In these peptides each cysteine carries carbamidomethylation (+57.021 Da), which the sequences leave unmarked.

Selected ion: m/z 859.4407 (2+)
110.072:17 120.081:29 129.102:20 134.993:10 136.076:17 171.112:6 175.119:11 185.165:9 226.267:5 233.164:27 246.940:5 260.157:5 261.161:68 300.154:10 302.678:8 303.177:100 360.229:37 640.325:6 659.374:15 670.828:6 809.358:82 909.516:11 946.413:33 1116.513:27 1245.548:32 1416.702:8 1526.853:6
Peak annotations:
y1: 175.119
y2: 303.177
y6: 809.358
y7: 946.413
y9: 1116.513
y10: 1245.548
b2: 261.161
b3: 360.229
b6: 659.374
b8: 909.516
y11-18^2: 670.828
a2: 233.164
int(GL): 171.112
int(IEG): 300.154
imm(H): 110.072
imm(F): 120.081
imm(Y): 136.076
Leading candidate: IFVIEGLHPMYDQR (prob. 0.99)
Mods: none
Molecular formula: C79H120N20O21S
Theoretical neutral mass: 1716.8658 Da
Matched intensity: 87%
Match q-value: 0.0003
Taxon: Brachypodium distachyon
Precursor neutral mass: 1716.867 Da

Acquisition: The sample was taken from Brachypodium distachyon. Sample conditions: material: leaf; health: healthy; extract: co-immunoprecipitation eluate, in-gel trypsin digest. Proteins were digested with trypsin. Recorded on Q Exactive HF. Multiply charged fragments may be listed at their singly charged m/z, since the data were charge-deconvoluted.